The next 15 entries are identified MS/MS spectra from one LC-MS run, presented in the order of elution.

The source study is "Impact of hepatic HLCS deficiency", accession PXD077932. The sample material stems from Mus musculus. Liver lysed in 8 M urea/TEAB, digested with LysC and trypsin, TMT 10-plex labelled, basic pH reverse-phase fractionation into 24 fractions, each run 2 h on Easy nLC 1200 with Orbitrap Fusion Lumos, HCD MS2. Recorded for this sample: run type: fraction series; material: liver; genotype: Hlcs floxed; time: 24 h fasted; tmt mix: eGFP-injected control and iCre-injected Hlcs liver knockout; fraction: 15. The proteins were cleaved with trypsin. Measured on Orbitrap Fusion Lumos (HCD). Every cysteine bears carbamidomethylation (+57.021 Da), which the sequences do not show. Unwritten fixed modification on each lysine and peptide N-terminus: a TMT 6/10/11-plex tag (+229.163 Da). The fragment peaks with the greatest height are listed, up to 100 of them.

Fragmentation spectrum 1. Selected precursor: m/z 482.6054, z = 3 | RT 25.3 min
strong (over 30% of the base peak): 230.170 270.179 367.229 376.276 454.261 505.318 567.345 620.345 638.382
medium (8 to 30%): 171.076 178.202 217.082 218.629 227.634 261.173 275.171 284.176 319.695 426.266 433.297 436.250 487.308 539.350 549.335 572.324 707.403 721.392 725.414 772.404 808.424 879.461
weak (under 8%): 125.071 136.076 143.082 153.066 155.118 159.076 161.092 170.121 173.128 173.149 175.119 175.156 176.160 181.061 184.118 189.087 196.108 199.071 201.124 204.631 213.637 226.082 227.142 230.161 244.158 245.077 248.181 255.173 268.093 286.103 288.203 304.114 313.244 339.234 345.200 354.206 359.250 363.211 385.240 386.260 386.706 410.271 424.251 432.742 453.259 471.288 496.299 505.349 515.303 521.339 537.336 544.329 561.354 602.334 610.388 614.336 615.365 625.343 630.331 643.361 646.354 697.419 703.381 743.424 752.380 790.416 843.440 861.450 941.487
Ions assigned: 376.276 (y1), 505.318 (y2), 620.345 (y3), 721.392 (y4), 808.424 (y5), 879.461 (y6), 367.229 (b1), 184.118 (b1^2), 454.261 (b2), 227.634 (b2^2), 567.345 (b3), 284.176 (b3^2), 638.382 (b4), 319.695 (b4^2), 725.414 (b5), 363.211 (b5^2), 941.487 (b7), 359.250 (y1-NH3), 487.308 (y2-H2O), 244.158 (y2-H2O^2), 602.334 (y3-H2O), 703.381 (y4-H2O), 790.416 (y5-H2O), 861.450 (y6-H2O), 436.250 (b2-H2O), 218.629 (b2-H2O^2), 549.335 (b3-H2O), 275.171 (b3-H2O^2), 707.403 (b5-H2O), 354.206 (b5-H2O^2), 339.234 (a1), 426.266 (a2), 539.350 (a3), 610.388 (a4), 697.419 (a5), 159.076 (AS internal), 161.092 (ST-CO internal), 171.076 (ST-H2O internal), 173.128 (SL-CO internal), 189.087 (ST internal), 199.071 (TD-H2O internal), 201.124 (SL internal), 217.082 (TD internal), 245.077 (DE internal), 286.103 (STD-H2O internal), 304.114 (STD internal), 230.170 (whole tag)
Best candidate: HSLASTDEK
Confidence: near certain, 99%
PTMs: only the fixed ones
Share of listed intensity explained: 76%

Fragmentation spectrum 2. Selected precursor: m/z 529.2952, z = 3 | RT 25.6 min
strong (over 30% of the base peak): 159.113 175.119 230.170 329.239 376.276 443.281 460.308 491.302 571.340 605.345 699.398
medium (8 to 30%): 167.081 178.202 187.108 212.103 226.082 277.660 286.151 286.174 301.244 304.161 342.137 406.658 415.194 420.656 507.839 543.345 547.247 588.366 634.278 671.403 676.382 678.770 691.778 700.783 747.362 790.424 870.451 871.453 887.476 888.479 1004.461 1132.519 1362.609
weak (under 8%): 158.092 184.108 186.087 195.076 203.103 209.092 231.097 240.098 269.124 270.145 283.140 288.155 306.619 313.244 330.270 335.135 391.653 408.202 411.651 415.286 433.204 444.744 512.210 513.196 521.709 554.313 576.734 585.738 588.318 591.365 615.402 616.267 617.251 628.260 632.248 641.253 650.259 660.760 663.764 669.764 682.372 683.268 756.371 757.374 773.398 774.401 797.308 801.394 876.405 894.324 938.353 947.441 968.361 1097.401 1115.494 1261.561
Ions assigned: 376.276 (y1), 491.302 (y2), 605.345 (y3), 676.382 (y4), 790.424 (y5), 887.476 (y6), 329.239 (b1), 443.281 (b2), 571.340 (b3), 699.398 (b4), 588.318 (y3-NH3), 773.398 (y5-NH3), 870.451 (y6-NH3), 554.313 (b3-NH3), 682.372 (b4-NH3), 301.244 (a1), 415.286 (a2), 543.345 (a3), 671.403 (a4), 283.140 (PNA internal), 512.210 (PNAND internal), 230.170 (whole tag)
Best candidate: VNQQPNANDK
Confidence: near certain, 99%
PTMs: only the fixed ones
Share of listed intensity explained: 38%

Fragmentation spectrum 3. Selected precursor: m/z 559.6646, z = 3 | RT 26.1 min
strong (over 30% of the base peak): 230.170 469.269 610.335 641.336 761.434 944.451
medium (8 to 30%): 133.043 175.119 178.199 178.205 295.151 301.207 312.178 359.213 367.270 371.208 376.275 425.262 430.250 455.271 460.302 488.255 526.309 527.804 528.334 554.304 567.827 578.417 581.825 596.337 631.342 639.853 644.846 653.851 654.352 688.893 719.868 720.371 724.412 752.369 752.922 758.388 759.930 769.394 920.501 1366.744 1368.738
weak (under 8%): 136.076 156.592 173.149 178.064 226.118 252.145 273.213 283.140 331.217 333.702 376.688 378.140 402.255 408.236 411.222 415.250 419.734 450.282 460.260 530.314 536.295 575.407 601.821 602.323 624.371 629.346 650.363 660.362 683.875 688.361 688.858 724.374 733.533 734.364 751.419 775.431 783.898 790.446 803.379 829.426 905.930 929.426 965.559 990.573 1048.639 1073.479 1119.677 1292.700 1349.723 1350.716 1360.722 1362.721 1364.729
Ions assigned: 376.275 (y1), 733.533 (y2), 367.270 (y2^2), 460.302 (y4^2), 1048.639 (y5), 1119.677 (y6), 624.371 (y7^2), 688.893 (y8^2), 301.207 (b1), 430.250 (b2), 629.346 (b4), 758.388 (b5), 829.426 (b6), 944.451 (b7), 273.213 (a1), 402.255 (a2), 530.314 (a3), 230.170 (whole tag)
Best candidate: AEQAEADKK
Confidence: very likely, 90%
PTMs: only the fixed ones
Share of listed intensity explained: 17%
Another precursor seems to contribute: EEPRPVPQGSCQSELHR, charge 4, m/z 559.53; its peaks: 175.119 (y1), 312.178 (y2), 425.262 (y3), 488.255 (b2), 554.304 (y4), 641.336 (y5), 769.394 (y6), 929.426 (y7), 1073.479 (y9)

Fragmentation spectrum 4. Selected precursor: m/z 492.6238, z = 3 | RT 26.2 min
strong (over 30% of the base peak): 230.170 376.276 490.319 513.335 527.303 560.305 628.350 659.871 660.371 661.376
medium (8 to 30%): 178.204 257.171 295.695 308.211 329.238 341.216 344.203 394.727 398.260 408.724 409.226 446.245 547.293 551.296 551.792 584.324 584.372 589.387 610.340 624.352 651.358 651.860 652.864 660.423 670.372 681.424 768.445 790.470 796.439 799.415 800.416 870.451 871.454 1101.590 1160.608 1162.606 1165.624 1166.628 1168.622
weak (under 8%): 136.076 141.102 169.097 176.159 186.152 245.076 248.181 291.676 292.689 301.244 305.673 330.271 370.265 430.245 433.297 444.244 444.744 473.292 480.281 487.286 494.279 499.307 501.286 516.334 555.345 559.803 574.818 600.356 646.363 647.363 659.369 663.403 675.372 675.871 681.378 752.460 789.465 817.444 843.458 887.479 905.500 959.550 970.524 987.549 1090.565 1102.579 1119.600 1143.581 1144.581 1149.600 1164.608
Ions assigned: 376.276 (y1), 490.319 (y2), 589.387 (y3), 660.423 (y4), 789.465 (y5), 329.238 (b1), 344.203 (b4^2), 408.724 (b5^2), 887.479 (b6), 444.244 (b6^2), 473.292 (y2-NH3), 398.260 (b2-H2O), 555.345 (b3-NH3), 670.372 (b4-NH3), 799.415 (b5-NH3), 870.451 (b6-NH3), 301.244 (a1), 230.170 (whole tag)
Best candidate: VSRDEAVNK
Confidence: near certain, 99%
PTMs: only the fixed ones
Share of listed intensity explained: 27%

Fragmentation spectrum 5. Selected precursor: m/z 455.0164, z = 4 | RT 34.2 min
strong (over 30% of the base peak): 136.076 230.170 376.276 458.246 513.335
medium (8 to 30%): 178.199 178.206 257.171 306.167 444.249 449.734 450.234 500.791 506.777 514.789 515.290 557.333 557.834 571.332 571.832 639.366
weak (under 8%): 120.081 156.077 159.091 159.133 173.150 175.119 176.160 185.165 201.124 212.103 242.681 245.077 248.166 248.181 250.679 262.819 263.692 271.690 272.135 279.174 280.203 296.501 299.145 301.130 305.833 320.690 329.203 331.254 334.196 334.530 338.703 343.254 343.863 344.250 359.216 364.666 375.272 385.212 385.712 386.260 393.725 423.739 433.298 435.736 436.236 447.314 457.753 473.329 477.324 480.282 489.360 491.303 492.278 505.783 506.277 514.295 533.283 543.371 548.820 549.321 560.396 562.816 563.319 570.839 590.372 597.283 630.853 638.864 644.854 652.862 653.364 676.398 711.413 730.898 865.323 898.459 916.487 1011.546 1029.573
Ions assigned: 376.276 (y1), 513.335 (y2), 257.171 (y2^2), 676.398 (y3), 338.703 (y3^2), 271.690 (b2^2), 329.203 (b3^2), 393.725 (b4^2), 262.819 (b4^3), 458.246 (b5^2), 305.833 (b5^3), 514.789 (b6^2), 571.332 (b7^2), 652.862 (b8^2), 320.690 (b3-NH3^2), 385.212 (b4-NH3^2), 898.459 (b5-NH3), 449.734 (b5-NH3^2), 1011.546 (b6-NH3), 505.783 (b6-H2O^2), 506.277 (b6-NH3^2), 562.816 (b7-NH3^2), 245.077 (DE internal), 272.135 (RD internal), 301.130 (YH internal), 136.076 (immonium Y), 230.170 (whole tag), 450.234 (b5-NH3^2+i), 571.832 (b7^2+i), 653.364 (b8^2+i)
Best candidate: RRDEELIYHK
Confidence: near certain, 99%
PTMs: only the fixed ones
Share of listed intensity explained: 56%

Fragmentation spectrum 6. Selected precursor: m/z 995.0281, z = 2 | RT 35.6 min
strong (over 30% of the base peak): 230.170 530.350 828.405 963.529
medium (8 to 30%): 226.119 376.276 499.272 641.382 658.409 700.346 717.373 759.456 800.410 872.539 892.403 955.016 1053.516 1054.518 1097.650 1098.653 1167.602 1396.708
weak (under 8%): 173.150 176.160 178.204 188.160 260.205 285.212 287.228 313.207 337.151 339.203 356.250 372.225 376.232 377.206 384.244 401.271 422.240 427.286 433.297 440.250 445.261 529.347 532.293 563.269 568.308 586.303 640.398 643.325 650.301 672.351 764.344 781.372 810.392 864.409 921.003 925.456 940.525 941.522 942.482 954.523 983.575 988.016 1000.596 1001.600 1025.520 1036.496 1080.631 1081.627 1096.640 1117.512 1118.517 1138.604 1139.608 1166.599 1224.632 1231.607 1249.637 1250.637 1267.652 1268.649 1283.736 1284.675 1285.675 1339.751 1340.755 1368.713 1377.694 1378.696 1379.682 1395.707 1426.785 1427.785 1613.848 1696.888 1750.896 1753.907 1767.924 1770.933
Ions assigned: 376.276 (y1), 433.297 (y2), 530.350 (y3), 658.409 (y4), 759.456 (y5), 872.539 (y6), 1000.596 (y7), 1097.650 (y8), 1339.751 (y11), 1426.785 (y12), 377.206 (b1), 563.269 (b3), 650.301 (b4), 764.344 (b6), 892.403 (b7), 1117.512 (b9), 640.398 (y4-H2O), 641.382 (y4-NH3), 983.575 (y7-NH3), 1080.631 (y8-NH3), 384.244 (b2-CH4SO), 499.272 (b3-CH4SO), 586.303 (b4-CH4SO), 643.325 (b5-CH4SO), 700.346 (b6-CH4SO), 828.405 (b7-CH4SO), 925.456 (b8-CH4SO), 1053.516 (b9-CH4SO), 1166.599 (b10-CH4SO), 1267.652 (b11-CH4SO), 1395.707 (b12-CH4SO), 864.409 (a7), 339.203 (PQL internal), 440.250 (PQLT internal), 568.308 (PQLTQ internal), 230.170 (whole tag), 1054.518 (b9-CH4SO+i), 1081.627 (y8-NH3+i), 1167.602 (b10-CH4SO+i)
Best candidate: M(ox)ADSGGQPQLTQPGK
Confidence: near certain, 99%
PTMs: oxidation on M1
Share of listed intensity explained: 57%

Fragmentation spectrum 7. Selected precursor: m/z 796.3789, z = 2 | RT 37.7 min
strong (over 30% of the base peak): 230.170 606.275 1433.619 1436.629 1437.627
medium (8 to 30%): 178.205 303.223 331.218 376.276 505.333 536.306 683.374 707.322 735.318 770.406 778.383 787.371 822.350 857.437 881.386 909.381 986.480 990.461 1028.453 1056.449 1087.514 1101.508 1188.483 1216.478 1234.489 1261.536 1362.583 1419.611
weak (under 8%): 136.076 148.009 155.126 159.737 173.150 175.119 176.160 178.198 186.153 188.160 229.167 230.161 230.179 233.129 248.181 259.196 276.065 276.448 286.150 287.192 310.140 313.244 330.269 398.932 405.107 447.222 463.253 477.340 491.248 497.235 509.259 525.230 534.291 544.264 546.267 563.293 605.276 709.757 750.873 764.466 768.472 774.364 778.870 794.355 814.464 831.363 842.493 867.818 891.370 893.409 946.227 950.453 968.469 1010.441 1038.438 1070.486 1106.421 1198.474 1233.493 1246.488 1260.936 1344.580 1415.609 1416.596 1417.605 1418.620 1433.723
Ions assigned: 376.276 (y1), 536.306 (y2), 683.374 (y3), 770.406 (y4), 857.437 (y5), 986.480 (y6), 1101.508 (y7), 1261.536 (y8), 331.218 (b1), 491.248 (b2), 606.275 (b3), 735.318 (b4), 822.350 (b5), 909.381 (b6), 1056.449 (b7), 1216.478 (b8), 968.469 (y6-H2O), 891.370 (b6-H2O), 1038.438 (b7-H2O), 1198.474 (b8-H2O), 303.223 (a1), 463.253 (a2), 707.322 (a4), 794.355 (a5), 881.386 (a6), 1028.453 (a7), 1188.483 (a8), 787.371 (prec-H2O^2), 405.107 (CDE internal), 230.170 (whole tag)
Best candidate: TCDESSFCK
Confidence: near certain, 99%
PTMs: only the fixed ones
Share of listed intensity explained: 53%

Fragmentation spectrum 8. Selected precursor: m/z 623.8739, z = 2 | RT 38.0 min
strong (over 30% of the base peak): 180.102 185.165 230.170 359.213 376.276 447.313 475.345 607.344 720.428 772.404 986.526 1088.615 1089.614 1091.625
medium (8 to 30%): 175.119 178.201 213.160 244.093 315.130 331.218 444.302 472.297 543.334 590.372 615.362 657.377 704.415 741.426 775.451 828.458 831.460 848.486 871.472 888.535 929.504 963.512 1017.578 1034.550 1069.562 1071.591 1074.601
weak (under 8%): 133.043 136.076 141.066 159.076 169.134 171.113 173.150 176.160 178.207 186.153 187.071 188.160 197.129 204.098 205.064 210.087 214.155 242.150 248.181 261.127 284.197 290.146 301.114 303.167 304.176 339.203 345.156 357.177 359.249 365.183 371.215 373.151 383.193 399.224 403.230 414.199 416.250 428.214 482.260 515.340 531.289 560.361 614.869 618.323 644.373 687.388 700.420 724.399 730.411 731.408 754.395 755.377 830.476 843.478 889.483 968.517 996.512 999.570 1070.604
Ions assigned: 376.276 (y1), 475.345 (y2), 590.372 (y3), 704.415 (y4), 775.451 (y5), 888.535 (y6), 359.213 (b1), 472.297 (b2), 543.334 (b3), 657.377 (b4), 772.404 (b5), 871.472 (b6), 359.249 (y1-NH3), 687.388 (y4-NH3), 754.395 (b5-H2O), 755.377 (b5-NH3), 331.218 (a1), 444.302 (a2), 515.340 (a3), 843.478 (a6), 614.869 (prec-H2O^2), 615.362 (prec-NH3^2), 301.114 (AND internal), 414.199 (LAND internal), 230.170 (whole tag)
Best candidate: ELANDVK
Confidence: near certain, 99%
PTMs: only the fixed ones
Share of listed intensity explained: 39%

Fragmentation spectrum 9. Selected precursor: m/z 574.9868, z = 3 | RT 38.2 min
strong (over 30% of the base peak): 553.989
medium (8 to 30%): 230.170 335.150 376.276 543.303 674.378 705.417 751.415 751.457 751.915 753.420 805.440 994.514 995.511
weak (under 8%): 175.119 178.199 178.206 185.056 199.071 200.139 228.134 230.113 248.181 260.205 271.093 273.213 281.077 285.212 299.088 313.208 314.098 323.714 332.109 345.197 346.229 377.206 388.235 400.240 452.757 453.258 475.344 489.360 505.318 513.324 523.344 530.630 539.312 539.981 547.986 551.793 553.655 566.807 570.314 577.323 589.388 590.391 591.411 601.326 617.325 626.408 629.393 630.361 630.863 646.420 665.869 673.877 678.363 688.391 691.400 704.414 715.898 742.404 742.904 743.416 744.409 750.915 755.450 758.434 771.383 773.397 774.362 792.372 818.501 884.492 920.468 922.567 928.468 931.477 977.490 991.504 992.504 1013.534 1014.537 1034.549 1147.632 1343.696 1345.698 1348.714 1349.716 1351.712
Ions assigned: 175.119 (y1), 646.420 (y4), 323.714 (y4^2), 388.235 (y5^2), 452.757 (y6^2), 630.361 (y9^2), 673.877 (y10^2), 377.206 (b1), 577.323 (b3), 629.393 (y4-NH3), 758.434 (y5-NH3), 400.240 (b2-CH4SO), 513.324 (b3-CH4SO), 626.408 (b4-CH4SO), 755.450 (b5-CH4SO), 884.492 (b6-CH4SO), 1013.534 (b7-CH4SO), 553.655 (prec-CH4SO^3), 230.170 (whole tag), 453.258 (y6^2+i), 1014.537 (b7-CH4SO+i)
Best candidate: M(ox)SLIEEEGGKR
Confidence: very likely, 90%
PTMs: oxidation on M1
Share of listed intensity explained: 16%

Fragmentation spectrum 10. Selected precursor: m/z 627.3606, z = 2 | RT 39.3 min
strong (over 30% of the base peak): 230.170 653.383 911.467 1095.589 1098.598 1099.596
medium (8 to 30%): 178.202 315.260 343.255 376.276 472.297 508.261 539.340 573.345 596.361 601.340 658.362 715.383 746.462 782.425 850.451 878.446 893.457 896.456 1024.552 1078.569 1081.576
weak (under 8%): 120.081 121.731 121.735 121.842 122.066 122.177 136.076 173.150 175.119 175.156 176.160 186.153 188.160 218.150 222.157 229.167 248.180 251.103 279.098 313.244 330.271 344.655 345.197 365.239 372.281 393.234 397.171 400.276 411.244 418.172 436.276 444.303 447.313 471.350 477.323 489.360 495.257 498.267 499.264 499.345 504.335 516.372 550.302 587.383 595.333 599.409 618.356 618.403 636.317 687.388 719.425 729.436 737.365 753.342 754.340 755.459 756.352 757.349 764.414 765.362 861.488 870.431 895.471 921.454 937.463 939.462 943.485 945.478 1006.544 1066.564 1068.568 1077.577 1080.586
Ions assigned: 376.276 (y1), 539.340 (y2), 596.361 (y3), 653.383 (y4), 782.425 (y5), 911.467 (y6), 343.255 (b1), 472.297 (b2), 601.340 (b3), 658.362 (b4), 715.383 (b5), 878.446 (b6), 764.414 (y5-H2O), 893.457 (y6-H2O), 315.260 (a1), 444.303 (a2), 573.345 (a3), 687.388 (a5), 850.451 (a6), 618.356 (prec-H2O^2), 136.076 (immonium Y), 230.170 (whole tag)
Best candidate: IEEGGYK
Confidence: near certain, 99%
PTMs: only the fixed ones
Share of listed intensity explained: 49%

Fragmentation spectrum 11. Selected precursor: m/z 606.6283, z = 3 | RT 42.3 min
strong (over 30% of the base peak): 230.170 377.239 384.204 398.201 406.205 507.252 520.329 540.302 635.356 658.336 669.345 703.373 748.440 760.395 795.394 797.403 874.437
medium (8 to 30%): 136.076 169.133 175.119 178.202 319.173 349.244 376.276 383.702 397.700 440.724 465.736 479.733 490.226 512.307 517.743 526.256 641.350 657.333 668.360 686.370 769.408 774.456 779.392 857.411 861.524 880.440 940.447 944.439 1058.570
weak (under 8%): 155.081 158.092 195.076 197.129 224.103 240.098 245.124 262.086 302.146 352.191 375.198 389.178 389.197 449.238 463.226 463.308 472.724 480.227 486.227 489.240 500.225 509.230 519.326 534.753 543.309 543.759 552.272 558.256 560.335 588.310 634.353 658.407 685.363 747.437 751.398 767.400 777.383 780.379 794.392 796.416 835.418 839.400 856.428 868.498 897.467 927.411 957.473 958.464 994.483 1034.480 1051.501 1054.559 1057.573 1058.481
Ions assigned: 175.119 (y1), 319.173 (y3), 406.205 (y4), 507.252 (y5), 703.373 (y7), 352.191 (y7^2), 760.395 (y8), 874.437 (y9), 377.239 (b1), 540.302 (b2), 669.345 (b3), 797.403 (b4), 944.439 (b5), 1058.481 (b6), 158.092 (y1-NH3), 245.124 (y2-NH3), 302.146 (y3-NH3), 389.178 (y4-NH3), 489.240 (y5-H2O), 490.226 (y5-NH3), 588.310 (y6-H2O), 685.363 (y7-H2O), 856.428 (y9-H2O), 857.411 (y9-NH3), 957.473 (y10-CH4SO), 779.392 (b4-H2O), 780.379 (b4-NH3), 880.440 (b5-CH4SO), 927.411 (b5-NH3), 994.483 (b6-CH4SO), 1051.501 (b7-CH4SO), 349.244 (a1), 512.307 (a2), 641.350 (a3), 769.408 (a4), 155.081 (GP internal), 169.133 (PV-CO internal), 197.129 (PV internal), 262.086 (M(ox)N internal), 136.076 (immonium Y), 230.170 (whole tag)
Best candidate: FYEQM(ox)NGPVTSGSR
Confidence: near certain, 99%
PTMs: oxidation on M5
Share of listed intensity explained: 55%

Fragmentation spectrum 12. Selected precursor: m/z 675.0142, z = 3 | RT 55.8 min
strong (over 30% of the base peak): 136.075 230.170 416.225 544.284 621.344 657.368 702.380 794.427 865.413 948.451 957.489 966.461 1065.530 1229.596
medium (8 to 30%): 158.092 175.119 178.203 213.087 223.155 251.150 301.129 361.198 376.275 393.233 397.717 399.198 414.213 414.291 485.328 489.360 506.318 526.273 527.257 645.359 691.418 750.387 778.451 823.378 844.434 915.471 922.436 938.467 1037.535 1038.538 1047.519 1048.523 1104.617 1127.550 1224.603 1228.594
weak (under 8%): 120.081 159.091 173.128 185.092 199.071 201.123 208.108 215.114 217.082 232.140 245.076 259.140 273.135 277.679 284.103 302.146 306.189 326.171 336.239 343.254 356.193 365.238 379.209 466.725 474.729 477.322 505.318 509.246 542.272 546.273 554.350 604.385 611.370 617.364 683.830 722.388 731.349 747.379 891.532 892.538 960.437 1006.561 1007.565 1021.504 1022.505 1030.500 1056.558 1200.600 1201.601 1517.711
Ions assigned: 175.119 (y1), 747.379 (y6), 844.434 (y7), 915.471 (y8), 1030.500 (y9), 1127.550 (y10), 1224.603 (y11), 343.254 (b1), 414.291 (b2), 485.328 (b3), 645.359 (b4), 702.380 (b5), 158.092 (y1-NH3), 617.364 (a4), 230.170 (whole tag)
Best candidate: LAACGPPPDAPCAELVR
Confidence: very likely, 90%
PTMs: only the fixed ones
Share of listed intensity explained: 15%
Another precursor seems to contribute: YLDEDTVYHLQPSGR, charge 3, m/z 674.68; its peaks: 232.140 (y2), 416.225 (y4), 506.318 (b2), 544.284 (y5), 621.344 (b3), 657.368 (y6), 750.387 (b4), 794.427 (y7), 865.413 (b5), 957.489 (y8), 966.461 (b6), 1056.558 (y9), 1065.530 (b7), 1228.594 (b8)

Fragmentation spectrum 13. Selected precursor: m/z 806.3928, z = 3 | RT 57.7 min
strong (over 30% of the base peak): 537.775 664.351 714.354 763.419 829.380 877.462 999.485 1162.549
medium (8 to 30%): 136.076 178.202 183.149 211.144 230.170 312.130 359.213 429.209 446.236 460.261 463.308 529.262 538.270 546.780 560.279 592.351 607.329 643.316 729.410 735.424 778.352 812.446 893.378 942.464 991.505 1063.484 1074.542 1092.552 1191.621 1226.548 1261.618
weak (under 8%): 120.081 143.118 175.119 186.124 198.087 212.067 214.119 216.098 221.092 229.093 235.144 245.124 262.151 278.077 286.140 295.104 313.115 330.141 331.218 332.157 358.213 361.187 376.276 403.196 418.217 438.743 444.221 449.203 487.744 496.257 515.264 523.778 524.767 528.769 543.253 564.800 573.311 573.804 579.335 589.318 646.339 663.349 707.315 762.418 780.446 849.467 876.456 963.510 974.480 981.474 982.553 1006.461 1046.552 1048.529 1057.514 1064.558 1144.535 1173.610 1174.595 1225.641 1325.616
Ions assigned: 175.119 (y1), 262.151 (y2), 446.236 (y4), 560.279 (y5), 707.315 (y6), 778.352 (y7), 893.378 (y8), 1006.461 (y9), 1063.484 (y10), 1226.548 (y11), 1325.616 (y12), 359.213 (b1), 460.261 (b2), 607.329 (b3), 664.351 (b4), 763.419 (b5), 877.462 (b6), 991.505 (b7), 1092.552 (b8), 1191.621 (b9), 245.124 (y2-NH3), 332.157 (y3-NH3), 429.209 (y4-NH3), 543.253 (y5-NH3), 643.316 (y6-CH4SO), 714.354 (y7-CH4SO), 829.380 (y8-CH4SO), 942.464 (y9-CH4SO), 999.485 (y10-CH4SO), 1162.549 (y11-CH4SO), 1261.618 (y12-CH4SO), 589.318 (b3-H2O), 646.339 (b4-H2O), 974.480 (b7-NH3), 1074.542 (b8-H2O), 1173.610 (b9-H2O), 1174.595 (b9-NH3), 331.218 (a1), 579.335 (a3), 735.424 (a5), 849.467 (a6), 963.510 (a7), 1064.558 (a8), 186.124 (VN-CO internal), 198.087 (NT-H2O internal), 214.119 (VN internal), 216.098 (NT internal), 221.092 (YG internal), 229.093 (NN internal), 286.140 (GID internal), 312.130 (NNT-H2O internal), 330.141 (NNT internal), 449.203 (YGID internal), 120.081 (immonium F), 136.076 (immonium Y), 230.170 (whole tag)
Best candidate: ETFGVNNTVYGIDAM(ox)NPSSR
Confidence: near certain, 99%
PTMs: oxidation on M15
Share of listed intensity explained: 78%

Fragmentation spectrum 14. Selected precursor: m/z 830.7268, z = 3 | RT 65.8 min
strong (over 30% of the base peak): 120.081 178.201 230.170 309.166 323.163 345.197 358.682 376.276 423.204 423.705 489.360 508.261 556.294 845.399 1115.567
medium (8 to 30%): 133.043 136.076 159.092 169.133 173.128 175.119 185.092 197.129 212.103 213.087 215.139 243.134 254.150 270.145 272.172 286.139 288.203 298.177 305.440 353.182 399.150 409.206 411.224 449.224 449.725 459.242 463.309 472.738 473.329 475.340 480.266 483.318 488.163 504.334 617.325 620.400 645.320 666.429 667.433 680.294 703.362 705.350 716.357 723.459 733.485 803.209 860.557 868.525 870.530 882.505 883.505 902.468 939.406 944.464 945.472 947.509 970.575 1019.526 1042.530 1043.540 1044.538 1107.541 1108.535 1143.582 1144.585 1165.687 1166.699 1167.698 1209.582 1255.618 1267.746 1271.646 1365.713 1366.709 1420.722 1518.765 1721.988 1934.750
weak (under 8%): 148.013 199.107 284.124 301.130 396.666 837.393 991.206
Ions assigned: 175.119 (y1), 288.203 (y2), 345.197 (b1), 508.261 (b2), 645.320 (b3), 323.163 (b3^2), 716.357 (b4), 358.682 (b4^2), 845.399 (b5), 423.204 (b5^2), 944.464 (b6), 472.738 (b6^2), 480.266 (a2), 617.325 (a3), 120.081 (immonium F), 133.043 (immonium C(cam)), 136.076 (immonium Y), 230.170 (whole tag)
Best candidate: DYHAEVFQTCSEVM(ox)M(ox)LIR
Confidence: very likely, 90%
PTMs: oxidation on M14 and oxidation on M15
Share of listed intensity explained: 30%
Another precursor seems to contribute: NPDFHGYDSDPVVDVWNMR, charge 3, m/z 831.39; its peaks: 556.294 (b3), 703.362 (b4), 705.350 (y5), 1115.567 (y9)

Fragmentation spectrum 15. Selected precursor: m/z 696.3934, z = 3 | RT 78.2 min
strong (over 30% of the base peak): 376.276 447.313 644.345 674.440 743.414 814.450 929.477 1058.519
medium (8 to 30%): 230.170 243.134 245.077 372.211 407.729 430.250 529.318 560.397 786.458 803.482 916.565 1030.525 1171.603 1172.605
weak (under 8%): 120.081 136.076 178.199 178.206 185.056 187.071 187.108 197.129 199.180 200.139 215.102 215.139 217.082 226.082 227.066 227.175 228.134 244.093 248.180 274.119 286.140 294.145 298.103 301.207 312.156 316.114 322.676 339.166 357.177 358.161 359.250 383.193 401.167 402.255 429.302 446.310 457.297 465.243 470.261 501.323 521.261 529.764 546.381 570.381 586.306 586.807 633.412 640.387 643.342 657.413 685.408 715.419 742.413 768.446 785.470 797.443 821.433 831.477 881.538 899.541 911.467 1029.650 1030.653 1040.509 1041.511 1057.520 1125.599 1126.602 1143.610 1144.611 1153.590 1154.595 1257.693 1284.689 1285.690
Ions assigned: 376.276 (y1), 447.313 (y2), 560.397 (y3), 674.440 (y4), 803.482 (y5), 916.565 (y6), 1029.650 (y7), 301.207 (b1), 430.250 (b2), 529.318 (b3), 644.345 (b4), 743.414 (b5), 814.450 (b6), 929.477 (b7), 1058.519 (b8), 1171.603 (b9), 1284.689 (b10), 359.250 (y1-NH3), 429.302 (y2-H2O), 657.413 (y4-NH3), 785.470 (y5-H2O), 786.458 (y5-NH3), 899.541 (y6-NH3), 911.467 (b7-H2O), 1040.509 (b8-H2O), 1153.590 (b9-H2O), 402.255 (a2), 501.323 (a3), 715.419 (a5), 1030.525 (a8), 1143.610 (a9), 187.071 (AD internal), 187.108 (VD-CO internal), 199.180 (LL-CO internal), 200.139 (NL-CO internal), 215.102 (VD internal), 215.139 (EL-CO internal), 217.082 (DE-CO internal), 226.082 (EN-H2O internal), 227.066 (DE-H2O internal), 227.175 (LL internal), 228.134 (NL internal), 243.134 (EL internal), 244.093 (EN internal), 245.077 (DE internal), 286.140 (DVA internal), 298.103 (ADE-H2O internal), 316.114 (ADE internal), 339.166 (LEN-H2O internal), 357.177 (LEN internal), 358.161 (DEL internal), 401.167 (DVAD internal), 470.261 (LLEN internal), 230.170 (whole tag), 1144.611 (a9+i), 1172.605 (b9+i), 1285.690 (b10+i)
Best candidate: AEVDVADELLENLAK
Confidence: near certain, 99%
PTMs: only the fixed ones
Share of listed intensity explained: 89%